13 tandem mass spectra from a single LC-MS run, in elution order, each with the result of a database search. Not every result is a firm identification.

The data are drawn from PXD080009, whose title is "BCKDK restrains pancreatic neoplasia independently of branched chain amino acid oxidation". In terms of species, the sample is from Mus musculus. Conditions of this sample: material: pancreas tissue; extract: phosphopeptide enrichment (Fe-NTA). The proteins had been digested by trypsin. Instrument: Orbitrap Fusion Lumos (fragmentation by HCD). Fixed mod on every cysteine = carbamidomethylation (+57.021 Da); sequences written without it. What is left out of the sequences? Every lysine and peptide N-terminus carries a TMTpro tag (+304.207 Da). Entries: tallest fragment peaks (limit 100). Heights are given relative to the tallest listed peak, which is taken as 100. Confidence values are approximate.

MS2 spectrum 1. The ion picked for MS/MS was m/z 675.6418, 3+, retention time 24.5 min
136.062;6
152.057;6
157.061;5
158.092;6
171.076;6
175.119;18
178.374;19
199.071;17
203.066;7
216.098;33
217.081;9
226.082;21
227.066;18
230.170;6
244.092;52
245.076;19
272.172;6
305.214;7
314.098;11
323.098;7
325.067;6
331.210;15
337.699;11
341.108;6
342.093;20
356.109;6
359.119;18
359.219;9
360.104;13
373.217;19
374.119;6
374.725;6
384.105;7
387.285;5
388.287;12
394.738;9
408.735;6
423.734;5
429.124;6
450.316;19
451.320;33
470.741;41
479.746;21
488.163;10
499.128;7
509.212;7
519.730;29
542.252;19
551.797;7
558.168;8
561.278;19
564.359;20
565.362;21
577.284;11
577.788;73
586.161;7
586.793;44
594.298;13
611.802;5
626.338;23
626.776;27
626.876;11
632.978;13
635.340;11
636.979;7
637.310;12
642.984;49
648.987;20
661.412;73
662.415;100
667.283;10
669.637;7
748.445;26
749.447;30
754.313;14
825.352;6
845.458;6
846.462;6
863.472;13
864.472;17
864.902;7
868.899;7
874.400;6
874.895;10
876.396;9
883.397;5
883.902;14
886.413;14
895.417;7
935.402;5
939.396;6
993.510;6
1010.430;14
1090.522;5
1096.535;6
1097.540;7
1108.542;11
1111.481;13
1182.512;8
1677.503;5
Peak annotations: 642.984 (parent-98^3); 373.217 (b(5)-98^2); 175.119 (y(1)); 1010.430 (y(10)); 754.313 (y(7)); 1111.481 (y(11)); 337.699 (b(4)-98^2); 667.283 (y(6)); 1182.512 (y(12)); 551.797 (b(9)-98^2); 669.637 (parent-18^3); 305.214 (tag ion); 509.212 (y(4)); 939.396 (y(9)); 158.092 (y(1)-17); 825.352 (y(8)); 408.735 (b(6)-98^2)
Shortlist: {"GRSS[Phospho]AATANASSASCSR": "60%", "GRS[Phospho]SAATANASSASCSR": "30%"}
Neutral mass: 2023.904 Da

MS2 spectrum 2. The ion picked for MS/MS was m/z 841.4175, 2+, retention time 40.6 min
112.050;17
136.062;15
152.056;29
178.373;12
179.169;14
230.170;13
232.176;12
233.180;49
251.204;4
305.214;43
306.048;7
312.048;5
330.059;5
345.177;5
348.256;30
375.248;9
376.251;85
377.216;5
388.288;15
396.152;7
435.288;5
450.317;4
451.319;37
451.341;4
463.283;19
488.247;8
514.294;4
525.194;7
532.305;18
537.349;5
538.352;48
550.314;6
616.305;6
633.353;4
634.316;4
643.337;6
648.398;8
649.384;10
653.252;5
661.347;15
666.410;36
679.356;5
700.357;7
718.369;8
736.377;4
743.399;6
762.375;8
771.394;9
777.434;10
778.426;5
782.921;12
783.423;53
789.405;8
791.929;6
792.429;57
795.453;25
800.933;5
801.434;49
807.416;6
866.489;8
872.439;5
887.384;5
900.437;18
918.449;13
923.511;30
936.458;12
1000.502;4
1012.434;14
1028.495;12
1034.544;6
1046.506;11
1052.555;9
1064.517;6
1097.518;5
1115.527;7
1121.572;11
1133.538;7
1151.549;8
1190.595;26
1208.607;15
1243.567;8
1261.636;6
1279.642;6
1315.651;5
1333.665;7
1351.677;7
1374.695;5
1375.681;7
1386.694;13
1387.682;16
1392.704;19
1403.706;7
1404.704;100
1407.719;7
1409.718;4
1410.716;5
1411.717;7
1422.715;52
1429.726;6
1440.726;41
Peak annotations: 376.251 (b(1)); 792.429 (parent-98^2); 538.352 (y(2)); 305.214 (tag ion); 451.319 (y(1)); 666.410 (y(3)); 348.256 (a(1)); 923.511 (y(6)); 795.453 (y(4)); 463.283 (b(2)); 532.305 (b(3)-98); 661.347 (b(4)-98); 1208.607 (y(9)-98); 918.449 (b(7)-98); 1046.506 (b(8)-98); 1121.572 (y(8)-98); 649.384 (y(3)-17); 1052.555 (y(7)); 789.405 (b(6)-98); 648.398 (y(3)-18); 718.369 (b(5)-98); 866.489 (y(5)); 1133.538 (b(9)-98); 1034.544 (y(7)-18); 435.288 (a(2)); 778.426 (y(4)-17); 887.384 (b(6))
Shortlist: {"ASS[Phospho]EGAEQSK": "99%"}
Modifications: phosphorylation on S3 | Neutral mass: 1680.820 Da | Order not shown by the fragments: none

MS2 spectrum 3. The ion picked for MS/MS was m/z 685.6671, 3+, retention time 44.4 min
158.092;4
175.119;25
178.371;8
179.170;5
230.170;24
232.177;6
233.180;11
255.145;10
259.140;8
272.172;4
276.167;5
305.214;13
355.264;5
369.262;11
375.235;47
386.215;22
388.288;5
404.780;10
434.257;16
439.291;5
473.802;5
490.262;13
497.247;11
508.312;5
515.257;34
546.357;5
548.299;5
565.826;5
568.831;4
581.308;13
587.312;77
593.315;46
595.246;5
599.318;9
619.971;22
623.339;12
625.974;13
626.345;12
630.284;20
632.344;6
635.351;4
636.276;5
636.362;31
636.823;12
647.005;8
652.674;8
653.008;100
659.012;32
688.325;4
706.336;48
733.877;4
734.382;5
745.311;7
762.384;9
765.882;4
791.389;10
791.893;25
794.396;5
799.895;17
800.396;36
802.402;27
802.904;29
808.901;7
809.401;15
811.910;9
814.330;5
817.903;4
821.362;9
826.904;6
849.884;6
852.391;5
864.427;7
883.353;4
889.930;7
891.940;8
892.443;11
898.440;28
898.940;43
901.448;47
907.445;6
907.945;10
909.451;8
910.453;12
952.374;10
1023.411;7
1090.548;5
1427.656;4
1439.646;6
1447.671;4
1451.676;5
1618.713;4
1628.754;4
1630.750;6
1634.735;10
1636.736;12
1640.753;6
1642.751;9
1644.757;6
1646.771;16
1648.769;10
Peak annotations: 653.008 (parent-98^3); 706.336 (y(6)); 375.235 (y(3)); 791.893 (b(10)-98^2); 175.119 (y(1)); 434.257 (b(1)); 490.262 (y(4)); 305.214 (tag ion); 626.345 (b(7)-98^2); 762.384 (y(12)-98^2); 821.362 (y(7)); 259.140 (y(2)-17); 734.382 (b(9)-98^2); 548.299 (b(3)); 276.167 (y(2)); 568.831 (b(6)-98^2); 158.092 (y(1)-17); 733.877 (y(11)-98^2); 688.325 (y(6)-18)
Shortlist: {"EGGSKS[Phospho]DSEDVTR": "65%", "EGGS[Phospho]KSDSEDVTR": "35%"}
Neutral mass: 2053.979 Da

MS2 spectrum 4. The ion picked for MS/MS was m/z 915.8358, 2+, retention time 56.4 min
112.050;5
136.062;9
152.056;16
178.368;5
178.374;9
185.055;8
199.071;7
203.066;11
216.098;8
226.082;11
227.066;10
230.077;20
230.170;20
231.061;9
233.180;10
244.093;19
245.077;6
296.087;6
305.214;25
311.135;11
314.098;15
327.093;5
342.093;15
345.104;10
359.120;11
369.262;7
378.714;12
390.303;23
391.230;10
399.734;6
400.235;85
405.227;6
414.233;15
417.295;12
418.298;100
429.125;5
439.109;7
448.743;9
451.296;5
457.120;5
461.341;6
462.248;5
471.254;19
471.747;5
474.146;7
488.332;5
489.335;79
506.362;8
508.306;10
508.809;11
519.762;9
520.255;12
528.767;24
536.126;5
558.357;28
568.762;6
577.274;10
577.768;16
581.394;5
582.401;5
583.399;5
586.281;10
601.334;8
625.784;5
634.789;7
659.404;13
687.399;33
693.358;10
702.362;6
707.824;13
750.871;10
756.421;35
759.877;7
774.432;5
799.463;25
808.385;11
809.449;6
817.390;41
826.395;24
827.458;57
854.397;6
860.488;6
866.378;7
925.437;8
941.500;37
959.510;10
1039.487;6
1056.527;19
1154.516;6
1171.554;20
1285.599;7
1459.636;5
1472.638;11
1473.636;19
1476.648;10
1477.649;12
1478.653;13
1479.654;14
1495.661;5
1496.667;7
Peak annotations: 418.298 (b(1)); 489.335 (b(2)); 687.399 (b(4)-98); 558.357 (b(3)-98); 305.214 (tag ion); 390.303 (a(1)); 203.066 (y(2)-98); 359.120 (int(DNE)); 345.104 (int(NDD)); 959.510 (b(7)-98); 925.437 (b(6)-18); 474.146 (int(DDNE)); 1039.487 (b(7)-18); 854.397 (b(5)-18); 461.341 (a(2)); 1154.516 (b(8)-18); 774.432 (b(5)-98)
Shortlist: {"LAS[Phospho]ESANDDNEDS[Phospho]": "60%", "LAS[Phospho]ES[Phospho]ANDDNEDS": "35%"}
Neutral mass: 1829.657 Da

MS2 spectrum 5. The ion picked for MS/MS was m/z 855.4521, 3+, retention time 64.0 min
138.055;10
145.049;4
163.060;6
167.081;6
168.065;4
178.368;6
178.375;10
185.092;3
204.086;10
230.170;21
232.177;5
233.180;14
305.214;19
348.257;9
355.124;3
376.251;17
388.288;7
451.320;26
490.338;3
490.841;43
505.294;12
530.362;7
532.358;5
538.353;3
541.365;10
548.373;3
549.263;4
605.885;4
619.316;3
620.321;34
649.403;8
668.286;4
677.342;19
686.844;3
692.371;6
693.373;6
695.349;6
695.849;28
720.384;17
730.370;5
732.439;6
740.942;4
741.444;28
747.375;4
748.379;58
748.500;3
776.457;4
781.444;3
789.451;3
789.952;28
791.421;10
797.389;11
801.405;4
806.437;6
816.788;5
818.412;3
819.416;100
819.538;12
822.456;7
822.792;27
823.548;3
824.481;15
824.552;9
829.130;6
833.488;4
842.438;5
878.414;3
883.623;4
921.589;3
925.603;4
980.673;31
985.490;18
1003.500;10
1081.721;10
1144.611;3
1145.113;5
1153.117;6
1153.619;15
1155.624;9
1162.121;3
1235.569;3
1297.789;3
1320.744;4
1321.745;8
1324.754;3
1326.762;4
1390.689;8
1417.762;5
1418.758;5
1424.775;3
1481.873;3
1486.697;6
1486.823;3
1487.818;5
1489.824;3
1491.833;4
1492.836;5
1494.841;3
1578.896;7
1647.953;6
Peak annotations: 819.416 (b(6)); 748.379 (b(5)); 490.841 (y(3)^2); 620.321 (b(3)); 980.673 (y(3)); 741.444 (y(8)^2); 822.792 (parent-98^3); 451.320 (y(1)); 305.214 (tag ion); 677.342 (b(4)); 985.490 (b(8)-98); 376.251 (b(1)); 720.384 (a(5)); 824.481 (y(10)-98^2); 505.294 (b(2)); 791.421 (a(6)); 541.365 (y(4)^2); 1081.721 (y(4)); 348.257 (a(1)); 649.403 (y(6)^2); 530.362 (int(PK)); 1486.697 (b(13)-98); 732.439 (y(8)-18^2); 1647.953 (y(10)-98); 167.081 (int(PS-18)); 532.358 (y(4)-18^2); 730.370 (b(5)-18); 801.405 (b(6)-18); 605.885 (y(5)^2); 883.623 (y(2)); 1481.873 (y(8)); 185.092 (int(PS)); 1297.789 (y(6))
Shortlist: {"AEDGAAPS[Phospho]PSSETPKK": "85%", "AEDGAAPSPS[Phospho]SETPKK": "15%"}
Modifications: phosphorylation on S8 | Neutral mass: 2563.334 Da | Order not shown by the fragments: P7-S8, P9-S10

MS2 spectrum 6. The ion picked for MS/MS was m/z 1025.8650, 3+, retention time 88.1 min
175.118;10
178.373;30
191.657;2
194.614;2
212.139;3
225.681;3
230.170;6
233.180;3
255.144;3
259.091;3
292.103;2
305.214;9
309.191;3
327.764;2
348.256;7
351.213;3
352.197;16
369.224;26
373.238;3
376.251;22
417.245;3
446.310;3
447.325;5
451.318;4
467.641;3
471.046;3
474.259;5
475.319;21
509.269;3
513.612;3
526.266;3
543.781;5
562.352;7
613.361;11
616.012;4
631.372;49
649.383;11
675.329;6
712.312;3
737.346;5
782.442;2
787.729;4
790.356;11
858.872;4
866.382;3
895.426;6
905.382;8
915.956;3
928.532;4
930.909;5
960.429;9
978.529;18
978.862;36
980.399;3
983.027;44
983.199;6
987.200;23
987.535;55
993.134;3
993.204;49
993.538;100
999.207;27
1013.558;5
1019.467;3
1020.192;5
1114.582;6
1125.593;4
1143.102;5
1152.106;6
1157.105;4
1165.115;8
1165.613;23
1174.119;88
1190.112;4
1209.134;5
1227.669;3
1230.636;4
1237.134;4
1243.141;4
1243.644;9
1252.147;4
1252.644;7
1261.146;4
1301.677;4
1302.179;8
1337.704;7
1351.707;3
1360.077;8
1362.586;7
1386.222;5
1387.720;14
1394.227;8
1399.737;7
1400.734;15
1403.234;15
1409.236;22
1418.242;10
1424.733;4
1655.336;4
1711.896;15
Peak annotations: 993.538 (parent-98^3 isotope); 1174.119 (y(24)^2); 993.204 (parent-98^3); 631.372 (b(4)-98); 983.027 (y(20)^2); 369.224 (y(3)); 1165.613 (y(24)-17^2); 376.251 (b(1)); 475.319 (b(2)); 352.197 (y(3)-17); 1711.896 (y(18)); 175.118 (y(1)); 305.214 (tag ion); 1302.179 (y(27)-98^2 isotope); 1165.115 (y(24)-18^2); 348.256 (a(1)); 1252.644 (y(26)-98^2 isotope); 562.352 (b(3)); 1114.582 (y(11)); 1013.558 (b(8)-98); 1020.192 (parent-17^3); 447.325 (a(2)); 1125.593 (y(23)^2); 1252.147 (y(26)-98^2); 1301.677 (y(27)-98^2); 1227.669 (y(12)); 915.956 (b(16)-18^2); 255.144 (y(2)-17); 351.213 (y(3)-18)
Shortlist: {"AVSS[Phospho]PPTSPRPGSAATISSSASNIVPPR": "55%", "AVSSPPTS[Phospho]PRPGSAATISSSASNIVPPR": "30%"}
Neutral mass: 3074.573 Da

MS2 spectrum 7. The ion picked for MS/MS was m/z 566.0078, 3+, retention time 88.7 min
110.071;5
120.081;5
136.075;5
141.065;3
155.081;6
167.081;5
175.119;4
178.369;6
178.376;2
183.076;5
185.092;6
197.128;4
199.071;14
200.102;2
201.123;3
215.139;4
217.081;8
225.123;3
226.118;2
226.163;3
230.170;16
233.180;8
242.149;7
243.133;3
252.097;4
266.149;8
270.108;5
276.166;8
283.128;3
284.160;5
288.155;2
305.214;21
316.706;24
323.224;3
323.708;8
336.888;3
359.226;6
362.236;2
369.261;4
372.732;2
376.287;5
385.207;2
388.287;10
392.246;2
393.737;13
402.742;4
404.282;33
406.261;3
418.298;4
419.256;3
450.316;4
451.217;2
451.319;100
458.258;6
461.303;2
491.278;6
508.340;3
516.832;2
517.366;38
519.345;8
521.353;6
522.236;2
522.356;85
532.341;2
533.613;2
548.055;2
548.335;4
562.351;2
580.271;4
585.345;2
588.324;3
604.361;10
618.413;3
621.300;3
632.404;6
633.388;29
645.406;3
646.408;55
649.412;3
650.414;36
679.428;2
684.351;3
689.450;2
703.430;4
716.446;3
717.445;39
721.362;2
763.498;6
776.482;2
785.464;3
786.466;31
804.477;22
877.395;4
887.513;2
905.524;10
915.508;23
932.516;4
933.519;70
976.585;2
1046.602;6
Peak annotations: 451.319 (y(1)); 522.356 (y(2)); 933.519 (b(6)); 646.408 (b(3)); 717.445 (b(4)); 517.366 (b(2)); 650.414 (y(3)); 404.282 (b(1)); 786.466 (b(5)-18); 633.388 (y(3)-17); 915.508 (b(6)-18); 804.477 (b(5)); 305.214 (tag ion); 199.071 (int(SE-18)); 905.524 (a(6)); 217.081 (int(SE)); 242.149 (int(IQ)); 632.404 (y(3)-18); 763.498 (y(4)); 1046.602 (b(7)); 376.287 (a(1)); 215.139 (int(IE-28)); 618.413 (a(3)); 225.123 (int(IE-18)); 226.163 (y(1)^2); 243.133 (int(IE)); 776.482 (a(5)); 689.450 (a(4)); 200.102 (int(QA))
Shortlist: {"VIEASEIQAK": "99%"}
Modifications: only the fixed ones | Neutral mass: 1695.002 Da | Order not shown by the fragments: none
Likely co-fragmented peptide: ADIVENQVMDTR, 3+, precursor 565.63. Ions: 175.119 (y(1)); 276.166 (y(2)); 491.278 (b(2)); 522.236 (y(4)); 604.361 (b(3)); 621.300 (y(5)); 703.430 (b(4))

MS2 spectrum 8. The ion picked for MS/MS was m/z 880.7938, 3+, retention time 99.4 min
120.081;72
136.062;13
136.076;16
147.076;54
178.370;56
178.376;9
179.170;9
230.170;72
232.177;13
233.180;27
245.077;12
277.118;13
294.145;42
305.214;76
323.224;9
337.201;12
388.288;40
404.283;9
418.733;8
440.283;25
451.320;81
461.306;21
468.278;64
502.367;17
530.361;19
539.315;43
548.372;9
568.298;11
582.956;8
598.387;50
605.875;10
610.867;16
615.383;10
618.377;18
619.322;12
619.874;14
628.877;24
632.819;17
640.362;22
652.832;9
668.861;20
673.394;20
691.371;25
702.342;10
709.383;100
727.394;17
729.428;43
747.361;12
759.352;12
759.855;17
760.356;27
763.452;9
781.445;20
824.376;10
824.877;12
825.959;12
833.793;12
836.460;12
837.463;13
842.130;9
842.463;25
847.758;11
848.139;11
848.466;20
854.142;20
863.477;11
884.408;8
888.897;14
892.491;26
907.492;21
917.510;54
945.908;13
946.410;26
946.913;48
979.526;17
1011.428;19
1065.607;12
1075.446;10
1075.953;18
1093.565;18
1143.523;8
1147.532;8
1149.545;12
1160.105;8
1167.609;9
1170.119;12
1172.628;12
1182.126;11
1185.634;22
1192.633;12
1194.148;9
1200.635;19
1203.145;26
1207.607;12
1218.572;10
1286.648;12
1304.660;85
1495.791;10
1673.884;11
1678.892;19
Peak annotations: 709.383 (b(4)-98); 1304.660 (y(8)); 451.320 (y(1)); 305.214 (tag ion); 120.081 (F immonium); 468.278 (b(1)); 917.510 (y(10)^2); 598.387 (y(2)); 539.315 (b(2)); 729.428 (y(3)); 892.491 (y(4)); 440.283 (a(1)); 640.362 (b(3)); 907.492 (b(11)-98^2); 668.861 (b(6)^2); 848.466 (parent-98^3 isotope); 1093.565 (y(6)); 979.526 (y(5)); 136.076 (Y immonium); 619.874 (b(6)-98^2); 825.959 (b(10)-98^2); 1207.607 (y(7)); 1286.648 (y(8)-18); 848.139 (parent-98^3); 652.832 (y(8)^2)
Shortlist: {"YATS[Phospho]PKPNNSYMFK": "99%"}
Modifications: phosphorylation on S4 | Neutral mass: 2639.360 Da | Order not shown by the fragments: P5-K6

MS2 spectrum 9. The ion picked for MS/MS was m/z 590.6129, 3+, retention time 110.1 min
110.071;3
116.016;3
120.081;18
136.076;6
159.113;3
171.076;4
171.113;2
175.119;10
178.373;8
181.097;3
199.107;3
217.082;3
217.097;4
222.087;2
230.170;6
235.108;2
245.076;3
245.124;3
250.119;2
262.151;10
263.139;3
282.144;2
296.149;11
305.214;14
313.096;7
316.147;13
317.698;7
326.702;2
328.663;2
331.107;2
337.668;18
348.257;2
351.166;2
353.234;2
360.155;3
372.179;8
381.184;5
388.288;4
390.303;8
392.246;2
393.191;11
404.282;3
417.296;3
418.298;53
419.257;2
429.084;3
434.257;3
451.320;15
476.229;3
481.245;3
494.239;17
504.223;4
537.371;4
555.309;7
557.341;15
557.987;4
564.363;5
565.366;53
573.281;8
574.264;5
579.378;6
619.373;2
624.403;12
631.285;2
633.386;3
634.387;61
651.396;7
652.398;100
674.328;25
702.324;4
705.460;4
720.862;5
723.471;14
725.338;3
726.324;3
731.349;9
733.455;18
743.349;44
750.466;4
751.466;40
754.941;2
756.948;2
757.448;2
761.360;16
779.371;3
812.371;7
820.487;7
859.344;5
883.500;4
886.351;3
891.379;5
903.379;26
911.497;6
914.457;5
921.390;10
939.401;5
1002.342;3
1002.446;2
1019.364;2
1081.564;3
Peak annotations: 652.398 (b(3)); 634.387 (b(3)-18); 418.298 (b(1)); 565.366 (b(2)); 751.466 (b(4)); 674.328 (y(6)-98); 733.455 (b(4)-18); 120.081 (F immonium); 337.668 (y(6)-98^2); 494.239 (y(4)); 761.360 (y(7)-98); 305.214 (tag ion); 723.471 (a(4)); 624.403 (a(3)); 296.149 (y(5)^2); 393.191 (y(3)); 175.119 (y(1)); 921.390 (y(8)-98); 262.151 (y(2)); 390.303 (a(1)); 573.281 (y(5)-18); 911.497 (b(5)); 859.344 (y(7)); 381.184 (y(7)-98^2); 574.264 (y(5)-17); 217.097 (int(FS-18)); 537.371 (a(2)); 883.500 (a(5)); 181.097 (int(PT-18)); 476.229 (y(4)-18); 245.124 (y(2)-17); 429.084 (int(CST[Phospho])); 199.107 (int(PT)); 1081.564 (b(7)-98); 1002.342 (y(8)-17); 235.108 (int(FS)); 1019.364 (y(8)); 171.113 (int(PT-28))
Shortlist: {"LFSVCST[Phospho]PTMSR": "98%"}
Modifications: phosphorylation on T7 | Neutral mass: 1768.817 Da | Order not shown by the fragments: S6-T7

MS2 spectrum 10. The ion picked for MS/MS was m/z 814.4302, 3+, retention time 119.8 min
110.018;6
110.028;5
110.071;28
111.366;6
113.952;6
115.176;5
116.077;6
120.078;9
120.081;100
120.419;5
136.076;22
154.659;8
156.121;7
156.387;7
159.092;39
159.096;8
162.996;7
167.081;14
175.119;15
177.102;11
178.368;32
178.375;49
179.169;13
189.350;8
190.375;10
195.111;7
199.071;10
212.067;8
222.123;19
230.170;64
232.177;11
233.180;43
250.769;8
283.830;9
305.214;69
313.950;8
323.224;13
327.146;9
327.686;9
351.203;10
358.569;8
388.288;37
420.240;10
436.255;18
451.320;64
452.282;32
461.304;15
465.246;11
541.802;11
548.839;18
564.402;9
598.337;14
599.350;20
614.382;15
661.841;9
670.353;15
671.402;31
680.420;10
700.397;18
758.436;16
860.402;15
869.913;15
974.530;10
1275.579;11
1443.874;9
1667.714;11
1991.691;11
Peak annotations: 120.081 (F immonium); 305.214 (tag ion); 451.320 (y(1)); 671.402 (y(3)); 136.076 (Y immonium); 548.839 (b(4)^2); 436.255 (b(1)); 758.436 (y(4)); 614.382 (y(2)); 974.530 (y(6)-98)
Shortlist: {"MKVELCS[Phospho]FSGYK": "98%"}
Modifications: phosphorylation on S7 | Neutral mass: 2440.269 Da | Order not shown by the fragments: K2-E4, L5-F8

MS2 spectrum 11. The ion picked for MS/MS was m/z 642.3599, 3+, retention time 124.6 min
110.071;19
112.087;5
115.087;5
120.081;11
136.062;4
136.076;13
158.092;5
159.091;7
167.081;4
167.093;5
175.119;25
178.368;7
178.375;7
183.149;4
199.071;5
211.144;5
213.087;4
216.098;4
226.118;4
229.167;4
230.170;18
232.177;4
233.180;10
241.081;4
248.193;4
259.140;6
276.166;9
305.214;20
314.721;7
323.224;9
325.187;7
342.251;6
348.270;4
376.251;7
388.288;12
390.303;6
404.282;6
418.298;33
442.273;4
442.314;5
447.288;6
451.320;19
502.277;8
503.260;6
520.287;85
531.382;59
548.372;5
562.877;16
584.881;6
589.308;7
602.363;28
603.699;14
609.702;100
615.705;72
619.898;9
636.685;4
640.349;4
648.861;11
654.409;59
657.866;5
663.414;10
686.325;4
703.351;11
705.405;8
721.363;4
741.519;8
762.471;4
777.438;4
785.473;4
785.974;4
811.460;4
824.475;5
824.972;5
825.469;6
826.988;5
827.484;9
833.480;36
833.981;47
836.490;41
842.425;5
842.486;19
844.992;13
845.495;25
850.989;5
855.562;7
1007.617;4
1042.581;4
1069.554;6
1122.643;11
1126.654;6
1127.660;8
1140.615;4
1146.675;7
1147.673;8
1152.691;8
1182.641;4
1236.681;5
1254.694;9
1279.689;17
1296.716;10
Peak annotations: 609.702 (parent-98^3); 520.287 (y(4)); 531.382 (b(2)); 654.409 (b(9)-98^2); 418.298 (b(1)); 175.119 (y(1)); 305.214 (tag ion); 562.877 (b(7)^2); 648.861 (y(11)-98^2); 120.081 (F immonium); 703.351 (y(6)-98); 1296.716 (y(11)-98); 276.166 (y(2)); 827.484 (b(12)-98^2 isotope); 619.898 (b(8)^2); 502.277 (y(4)-18); 741.519 (b(4)); 705.405 (y(12)-98^2); 855.562 (b(5)); 325.187 (int(PLN)); 589.308 (y(5)-98); 503.260 (y(4)-17); 259.140 (y(2)-17); 390.303 (a(1)); 158.092 (y(1)-17); 826.988 (b(12)-98^2); 211.144 (int(LP)); 112.087 (R-17 immonium); 183.149 (int(LP-28)); 636.685 (parent-17^3)
Shortlist: {"LLPLNIRNS[Phospho]PFTR": "99%"}
Modifications: phosphorylation on S9 | Neutral mass: 1924.058 Da | Order not shown by the fragments: P3-L4, I6-R7, P10-F11

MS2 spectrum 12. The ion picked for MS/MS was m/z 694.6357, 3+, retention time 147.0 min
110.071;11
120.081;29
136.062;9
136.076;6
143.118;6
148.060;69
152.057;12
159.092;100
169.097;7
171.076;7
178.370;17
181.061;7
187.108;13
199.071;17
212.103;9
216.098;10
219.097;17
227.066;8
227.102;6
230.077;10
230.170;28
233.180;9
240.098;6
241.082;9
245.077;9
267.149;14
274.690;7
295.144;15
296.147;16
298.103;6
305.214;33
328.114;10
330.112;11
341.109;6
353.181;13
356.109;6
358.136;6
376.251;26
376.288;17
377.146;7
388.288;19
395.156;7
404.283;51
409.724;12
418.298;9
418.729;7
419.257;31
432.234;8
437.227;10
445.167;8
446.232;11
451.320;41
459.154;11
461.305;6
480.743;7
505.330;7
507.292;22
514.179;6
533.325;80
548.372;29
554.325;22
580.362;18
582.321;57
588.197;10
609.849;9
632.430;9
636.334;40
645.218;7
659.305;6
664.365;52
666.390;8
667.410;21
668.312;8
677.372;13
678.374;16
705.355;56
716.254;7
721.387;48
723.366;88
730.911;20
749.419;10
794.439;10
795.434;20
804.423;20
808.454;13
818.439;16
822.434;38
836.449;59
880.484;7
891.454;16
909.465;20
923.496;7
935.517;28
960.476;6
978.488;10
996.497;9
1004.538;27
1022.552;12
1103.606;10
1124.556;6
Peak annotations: 723.366 (b(4)); 148.060 (y(1)); 836.449 (b(5)); 705.355 (b(4)-18); 636.334 (b(3)); 305.214 (tag ion); 935.517 (b(6)); 1004.538 (b(7)-18); 376.251 (b(1)); 507.292 (b(2)); 219.097 (y(2)); 818.439 (b(5)-18); 808.454 (a(5)); 1022.552 (b(7)); 1103.606 (b(8)-18)
Shortlist: {"AMESLVSVMT[Phospho]DEEGAE": "80%", "AMESLVS[Phospho]VMTDEEGAE": "15%"}
Neutral mass: 2080.885 Da

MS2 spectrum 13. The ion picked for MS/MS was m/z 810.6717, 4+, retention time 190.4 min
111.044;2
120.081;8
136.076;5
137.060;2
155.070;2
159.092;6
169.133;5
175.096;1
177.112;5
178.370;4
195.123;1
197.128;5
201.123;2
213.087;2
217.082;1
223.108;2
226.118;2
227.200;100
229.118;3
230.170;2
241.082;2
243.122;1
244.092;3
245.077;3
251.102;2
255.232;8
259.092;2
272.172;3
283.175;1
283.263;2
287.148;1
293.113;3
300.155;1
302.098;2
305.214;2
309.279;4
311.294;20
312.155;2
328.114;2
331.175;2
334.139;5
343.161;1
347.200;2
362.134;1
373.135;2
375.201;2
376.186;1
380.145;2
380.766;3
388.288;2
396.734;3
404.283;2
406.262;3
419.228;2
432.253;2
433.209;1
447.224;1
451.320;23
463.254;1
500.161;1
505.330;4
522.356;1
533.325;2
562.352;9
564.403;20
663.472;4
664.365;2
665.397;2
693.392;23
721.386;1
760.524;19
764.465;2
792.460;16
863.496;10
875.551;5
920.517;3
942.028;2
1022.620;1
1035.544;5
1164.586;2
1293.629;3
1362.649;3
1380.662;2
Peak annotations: 451.320 (y(1)); 693.392 (b(4)); 564.403 (y(2)); 760.524 (y(4)); 792.460 (b(5)); 863.496 (b(6)); 562.352 (b(3)); 120.081 (F immonium); 169.133 (int(PV-28)); 1035.544 (b(8)); 334.139 (int(FAD)); 136.076 (Y immonium); 197.128 (int(PV)); 875.551 (y(5)); 505.330 (b(2)); 663.472 (y(3)); 380.766 (y(4)^2); 1362.649 (b(11)-18); 406.262 (b(1)); 293.113 (int(YE)); 1293.629 (b(10)); 229.118 (int(EV)); 920.517 (b(7)); 244.092 (int(AGD)); 245.077 (int(DE)); 665.397 (a(4)); 380.145 (int(ESY)); 259.092 (int(EE)); 305.214 (tag ion); 302.098 (int(GDE)); 251.102 (int(SY)); 373.135 (int(AGDE)); 764.465 (a(5)); 201.123 (int(EV-28)); 1164.586 (b(9)); 312.155 (int(DPV)); 223.108 (int(SY-28)); 213.087 (int(DP)); 1380.662 (b(11)); 241.082 (int(EE-18)); 343.161 (int(VAGD)); 1022.620 (y(6)); 376.186 (int(EVF)); 300.155 (int(ADL)); 217.082 (int(ES)); 447.224 (int(EVFA)); 433.209 (int(VFAD)); 362.134 (int(ESY-18))
Shortlist: {"TVGMVAGDEESYEVFADLFDPVIK": "99%"}
Modifications: only the fixed ones | Neutral mass: 3238.658 Da | Order not shown by the fragments: Y12-L18